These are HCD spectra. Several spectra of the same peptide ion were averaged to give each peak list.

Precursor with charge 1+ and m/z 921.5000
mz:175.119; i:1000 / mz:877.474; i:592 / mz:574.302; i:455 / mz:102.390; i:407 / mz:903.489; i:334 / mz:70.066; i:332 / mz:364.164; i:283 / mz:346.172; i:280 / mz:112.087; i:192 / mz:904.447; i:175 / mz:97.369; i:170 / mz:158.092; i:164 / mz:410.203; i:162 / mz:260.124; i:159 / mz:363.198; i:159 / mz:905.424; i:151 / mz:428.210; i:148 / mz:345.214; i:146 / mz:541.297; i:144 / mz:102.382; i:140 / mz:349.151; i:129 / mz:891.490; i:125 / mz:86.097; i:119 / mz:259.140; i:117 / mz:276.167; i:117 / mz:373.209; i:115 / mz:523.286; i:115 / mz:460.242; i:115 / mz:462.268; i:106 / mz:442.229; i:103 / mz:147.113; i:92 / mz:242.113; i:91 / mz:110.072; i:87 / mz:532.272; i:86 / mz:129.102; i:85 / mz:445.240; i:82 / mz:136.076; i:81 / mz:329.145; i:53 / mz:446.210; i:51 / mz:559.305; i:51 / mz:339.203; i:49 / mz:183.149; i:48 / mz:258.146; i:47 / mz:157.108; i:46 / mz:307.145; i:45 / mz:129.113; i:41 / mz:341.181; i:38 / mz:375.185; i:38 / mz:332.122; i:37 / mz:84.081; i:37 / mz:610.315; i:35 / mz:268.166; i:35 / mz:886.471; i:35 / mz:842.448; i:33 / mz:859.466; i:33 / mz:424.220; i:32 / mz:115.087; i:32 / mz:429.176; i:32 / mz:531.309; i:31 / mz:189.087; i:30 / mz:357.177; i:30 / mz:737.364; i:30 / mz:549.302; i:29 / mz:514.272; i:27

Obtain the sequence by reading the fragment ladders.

Precursor m/z 921.5000, charge 1+, neutral mass 920.493 Da.

y ions in order from the C-terminus, measured from water plus a proton (19.018):
y1 175.119: +156.101 = R
y2 276.167: +101.048 = T
y3 363.198: +87.031 = S
y4 462.268: +99.070 = V
y5 549.302: +87.034 = S
Subtract the last y ion from the whole peptide (MH+): 372.20 = an unresolved gap

Series: b; read from: N-terminus; start: a proton (1.007):
b? 260.124: +259.117 = perhaps C + R, or K + M, or M + Q (order unknown)
b? 373.209: +113.085 = L/I
b? 460.242: +87.033 = S
b? 559.305: +99.063 = V
Last b ion to whole peptide (MH+, less water): 344.18 = an unresolved gap

That gives <259.117>LSVSTR; these steps do not settle the rest. L = Leu or Ile.

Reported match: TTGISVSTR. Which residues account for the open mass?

- TTG: calculated 259.117, observed 259.117
Its calculated mass is 920.493 Da, and the precursor gives 920.493.

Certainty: almost certain, 99%
Peak identities:
y1	175.119
y2	276.167
y3	363.198
y4	462.268
y5	549.302
b3	260.124
b4	373.209
b5	460.242
b6	559.305
y1-H2O	157.108
y4-NH3	445.240
y5-NH3	532.272
b5-H2O	442.229
b6-H2O	541.297
a4	345.214
a6	531.309
p-H2O	903.489
int(GIS)	258.146
int(SVST)	375.185
imm L/I	86.097
imm R-NH3	112.087
imm R	129.113